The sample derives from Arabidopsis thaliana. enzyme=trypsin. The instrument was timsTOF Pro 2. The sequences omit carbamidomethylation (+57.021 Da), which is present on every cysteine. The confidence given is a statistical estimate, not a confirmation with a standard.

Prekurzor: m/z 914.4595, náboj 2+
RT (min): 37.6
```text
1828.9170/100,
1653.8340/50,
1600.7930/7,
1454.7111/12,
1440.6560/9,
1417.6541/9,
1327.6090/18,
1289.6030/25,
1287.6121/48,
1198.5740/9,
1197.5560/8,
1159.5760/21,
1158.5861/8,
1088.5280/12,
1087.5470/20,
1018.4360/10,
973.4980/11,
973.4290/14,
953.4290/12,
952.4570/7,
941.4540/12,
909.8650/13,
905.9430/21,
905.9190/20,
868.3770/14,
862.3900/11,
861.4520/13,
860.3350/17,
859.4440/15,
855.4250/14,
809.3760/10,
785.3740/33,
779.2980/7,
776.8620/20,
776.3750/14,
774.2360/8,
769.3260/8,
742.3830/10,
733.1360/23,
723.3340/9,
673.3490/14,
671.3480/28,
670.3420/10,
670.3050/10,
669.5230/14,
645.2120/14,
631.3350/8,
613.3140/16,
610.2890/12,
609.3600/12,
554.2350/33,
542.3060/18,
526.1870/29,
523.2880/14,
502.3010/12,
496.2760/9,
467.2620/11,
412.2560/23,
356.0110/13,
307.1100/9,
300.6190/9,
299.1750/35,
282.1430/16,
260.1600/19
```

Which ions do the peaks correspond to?
260.1600: y2+ | 502.3010: y4+ | 631.3350: y5+ | 859.4440: y7+ | 973.4980: y8+ | 1087.5470: y9+ | 1158.5861: y10+ | 1287.6121: y11+ | 1600.7930: y14+ | 299.1750: b3+ | 412.2560: b4+ | 670.3420: b6+ | 855.4250: b8+ | 1197.5560: b11+ | 1440.6560: b13+ | 282.1430: b3-NH3+ | 523.2880: b5-H2O+ | 776.3750: b14-NH3++ | 905.9430: parent-NH3++

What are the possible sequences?
VQALEEANNDLENKIQ
Conf.: secure

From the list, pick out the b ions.
b3, b4, b6, b8, b11 and b13.

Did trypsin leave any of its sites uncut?
Total missed: 1 (after K14).